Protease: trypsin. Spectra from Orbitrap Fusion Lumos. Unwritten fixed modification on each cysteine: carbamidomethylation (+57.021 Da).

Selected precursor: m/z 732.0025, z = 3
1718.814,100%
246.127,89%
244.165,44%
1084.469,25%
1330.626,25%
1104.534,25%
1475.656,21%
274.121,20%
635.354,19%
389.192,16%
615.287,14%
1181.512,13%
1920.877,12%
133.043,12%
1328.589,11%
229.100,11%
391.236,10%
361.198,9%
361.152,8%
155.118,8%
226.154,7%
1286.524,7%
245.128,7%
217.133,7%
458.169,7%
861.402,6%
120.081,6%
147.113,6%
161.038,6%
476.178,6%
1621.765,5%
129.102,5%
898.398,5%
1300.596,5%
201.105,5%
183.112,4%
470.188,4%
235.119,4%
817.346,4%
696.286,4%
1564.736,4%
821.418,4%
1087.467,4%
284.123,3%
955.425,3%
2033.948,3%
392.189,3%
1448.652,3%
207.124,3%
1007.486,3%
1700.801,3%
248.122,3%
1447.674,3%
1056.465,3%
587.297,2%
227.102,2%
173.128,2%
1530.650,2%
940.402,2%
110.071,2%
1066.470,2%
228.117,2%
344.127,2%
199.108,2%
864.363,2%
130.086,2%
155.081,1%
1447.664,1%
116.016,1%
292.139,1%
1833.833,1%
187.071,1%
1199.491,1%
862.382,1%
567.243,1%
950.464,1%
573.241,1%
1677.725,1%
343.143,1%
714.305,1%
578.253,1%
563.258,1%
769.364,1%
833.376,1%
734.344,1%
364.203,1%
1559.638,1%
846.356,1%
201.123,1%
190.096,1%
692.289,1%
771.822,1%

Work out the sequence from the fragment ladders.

Precursor m/z 732.0025 at 3+ works out to 2192.986 Da neutral mass.

y ions in order from the C-terminus, measured from water plus a proton (19.018):
y1 147.113: +128.095 = K
y2 244.165: +97.052 = P
y3 391.236: +147.071 = F
y5 635.354: +244.118 = perhaps F + P, or L/I + M (order unknown)
y(n) 821.418: +186.064 = perhaps W, or A + D, or E + G (order unknown)
y(n) 950.464: +129.046 = E
y(n) 1007.486: +57.022 = G
y(n) 1104.534: +97.048 = P
y(n) 1330.626: +226.092 = perhaps E + P (order unknown)
y(n) 1564.736: +234.110 = perhaps A + Y, or F + S, or H + P (order unknown)
y(n) 1621.765: +57.029 = G
y(n) 1718.814: +97.049 = P
y(n) 1833.833: +115.019 = D
y(n) 1920.877: +87.044 = S
y(n) 2033.948: +113.071 = L/I
Delta (MH+ - last y): 160.04 = C(+57.02)

The b-ion series, read from the N-terminus, with a start of 1.007 (one proton):
b2 274.121: +273.114 = perhaps C(+57.02) + L/I, or S + W (order unknown)
b3 361.152: +87.031 = S
b4 476.178: +115.026 = D
b5 573.241: +97.063 = P
b(n) 864.363: +291.122 = perhaps Q + Y (order unknown)
b(n) 1559.638: +695.275 = an unassigned stretch

Partial sequence: CLSDPG(234.110 Da)(226.092 Da)PGE(186.064 Da)(244.118 Da)FPK. I and L are not distinguished.

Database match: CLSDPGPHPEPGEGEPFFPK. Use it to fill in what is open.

Gap 234.110 -> PH (234.112)
Gap 226.092 -> PE (226.095)
Gap 186.064 -> GE (186.064)
Gap 244.118 -> PF (244.121)
The whole peptide comes to 2192.984 Da, against 2192.986 measured.

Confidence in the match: near certain, 99%
Peak assignments: 147.113 = y1+ | 244.165 = y2+ | 391.236 = y3+ | 635.354 = y5+ | 821.418 = y7+ | 950.464 = y8+ | 1007.486 = y9+ | 1104.534 = y10+ | 1330.626 = y12+ | 734.344 = y13++ | 1564.736 = y14+ | 1621.765 = y15+ | 1718.814 = y16+ | 1833.833 = y17+ | 1920.877 = y18+ | 2033.948 = y19+ | 274.121 = b2+ | 361.152 = b3+ | 476.178 = b4+ | 573.241 = b5+ | 864.363 = b8+ | 1559.638 = b15+ | 129.102 = y1-H2O+ | 130.086 = y1-NH3+ | 226.154 = y2-H2O+ | 1700.801 = y16-H2O+ | 343.143 = b3-H2O+ | 458.169 = b4-H2O+ | 846.356 = b8-H2O+ | 133.043 = a1+ | 246.127 = a2+ | 155.081 = internal PG | 173.128 = internal LS-CO | 183.112 = internal LS-H2O | 187.071 = internal GE | 199.108 = internal PE-CO | 201.123 = internal LS | 207.124 = internal PH-CO | 217.133 = internal PF-CO | 227.102 = internal PE | 235.119 = internal PH | 245.128 = internal PF | 284.123 = internal EPG | 292.139 = internal GPH | 389.192 = internal PGPH | 470.188 = internal PGEGE | 567.243 = internal PEPGEG | 615.287 = internal PGPHPE | 110.071 = immonium H | 120.081 = immonium F